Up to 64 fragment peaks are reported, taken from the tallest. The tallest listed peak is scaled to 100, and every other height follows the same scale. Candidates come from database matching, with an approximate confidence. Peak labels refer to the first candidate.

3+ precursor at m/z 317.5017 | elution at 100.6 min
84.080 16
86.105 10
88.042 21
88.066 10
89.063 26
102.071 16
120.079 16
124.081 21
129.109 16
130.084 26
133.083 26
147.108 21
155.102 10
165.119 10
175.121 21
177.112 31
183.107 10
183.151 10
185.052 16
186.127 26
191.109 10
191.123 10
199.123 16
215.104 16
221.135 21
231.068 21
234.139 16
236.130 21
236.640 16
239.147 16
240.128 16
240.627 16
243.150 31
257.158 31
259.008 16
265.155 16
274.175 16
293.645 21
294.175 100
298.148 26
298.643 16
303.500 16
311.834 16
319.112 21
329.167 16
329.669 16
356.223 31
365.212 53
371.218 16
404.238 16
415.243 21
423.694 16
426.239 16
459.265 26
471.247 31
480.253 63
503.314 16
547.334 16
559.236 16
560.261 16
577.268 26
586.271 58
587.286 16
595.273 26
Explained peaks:
mz,ion
84.080,K-NH3 immonium
120.079,b(2)-H2O++
130.084,y(1)-NH3
147.108,y(1)
183.107,y(3)++
186.127,b(1)
215.104,internal-VD
236.130,b(4)++
239.147,b(2)-H2O
240.128,b(2)-NH3
240.627,y(4)++
257.158,b(2)
293.645,b(5)++
294.175,y(2)
298.148,y(5)++
311.834,precursor-NH3+++
329.167,b(6)++
356.223,b(3)
365.212,y(3)
471.247,b(4)
480.253,y(4)
577.268,y(5)-H2O
586.271,b(5)
595.273,y(5)
ID: [Carbamidomethyl]-KAVDDAFK
Certainty: medium
Not ruled out: K[Carbamidomethyl]AVDDAFK [very low]
The doubt is over which residue is modified.
Protein match: Small ribosomal subunit protein uS5 (rpsE, P66572); Taxon: Helicobacter pylori; Measured neutral mass: 949.483 Da

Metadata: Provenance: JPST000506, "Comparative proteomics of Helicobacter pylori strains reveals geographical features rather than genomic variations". Recorded for this sample: organism: Helicobacter pylori. The digesting enzyme was trypsin.